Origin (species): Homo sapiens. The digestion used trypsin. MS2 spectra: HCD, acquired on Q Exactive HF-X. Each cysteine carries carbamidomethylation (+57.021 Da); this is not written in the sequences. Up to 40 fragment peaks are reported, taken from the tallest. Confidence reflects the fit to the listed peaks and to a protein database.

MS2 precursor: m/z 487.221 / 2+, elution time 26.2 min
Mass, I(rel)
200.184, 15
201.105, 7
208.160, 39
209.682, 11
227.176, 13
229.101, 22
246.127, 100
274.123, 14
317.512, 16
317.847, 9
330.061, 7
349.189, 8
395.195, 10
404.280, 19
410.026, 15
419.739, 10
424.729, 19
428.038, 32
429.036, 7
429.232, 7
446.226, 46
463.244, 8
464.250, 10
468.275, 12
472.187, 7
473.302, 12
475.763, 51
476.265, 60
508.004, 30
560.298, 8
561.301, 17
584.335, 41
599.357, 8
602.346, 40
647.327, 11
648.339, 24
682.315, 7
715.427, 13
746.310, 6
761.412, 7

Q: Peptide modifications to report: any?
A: Yes, the peptide bears phosphorylation on S4 and a SILAC label on K8.

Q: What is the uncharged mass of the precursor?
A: (m/z − 1.00728) × 2 = 972.427 Da.

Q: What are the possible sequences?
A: CLES[+79.9663]PVGK[+4.0251] (near certain, 99%)

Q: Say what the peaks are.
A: 208.160 (y2); 404.280 (y4); 274.123 (b2); 473.302 (y5-H3PO4); 602.346 (y6-H3PO4); 682.315 (y6-H2O); 715.427 (y7-H3PO4); 472.187 (b4-H3PO4); 246.127 (a2)

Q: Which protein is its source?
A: Isoform 2 of Casein kinase I isoform alpha (CSNK1A1, P48729-2), residues 153 to 160.

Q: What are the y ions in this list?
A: y2 and y4.

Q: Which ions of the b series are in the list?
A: b2.

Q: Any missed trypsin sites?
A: Missed cleavages: none.